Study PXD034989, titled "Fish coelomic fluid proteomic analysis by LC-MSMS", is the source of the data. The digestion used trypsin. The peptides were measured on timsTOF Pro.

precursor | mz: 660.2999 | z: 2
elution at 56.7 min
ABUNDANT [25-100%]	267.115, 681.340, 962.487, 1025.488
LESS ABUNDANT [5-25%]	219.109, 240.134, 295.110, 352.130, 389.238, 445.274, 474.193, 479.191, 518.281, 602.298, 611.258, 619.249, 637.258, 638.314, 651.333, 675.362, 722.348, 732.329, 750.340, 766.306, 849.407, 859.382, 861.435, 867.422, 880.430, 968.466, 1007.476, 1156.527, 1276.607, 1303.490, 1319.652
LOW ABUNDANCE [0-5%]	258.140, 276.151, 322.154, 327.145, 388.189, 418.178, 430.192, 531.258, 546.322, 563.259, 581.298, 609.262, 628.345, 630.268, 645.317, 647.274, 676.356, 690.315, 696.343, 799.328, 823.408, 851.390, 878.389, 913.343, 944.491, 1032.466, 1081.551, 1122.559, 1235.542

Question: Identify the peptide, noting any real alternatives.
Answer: YMGTWYEIEK
Probability: 99%

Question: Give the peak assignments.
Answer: 276.151 [y2+], 389.238 [y3+], 518.281 [y4+], 681.340 [y5+], 867.422 [y6+], 968.466 [y7+], 1025.488 [y8+], 1156.527 [y9+], 295.110 [b2+], 352.130 [b3+], 258.140 [y2-H2O+], 849.407 [y6-H2O+], 1007.476 [y8-H2O+], 913.343 [b7-H2O+], 267.115 [a2+], 479.191 [internal WYE]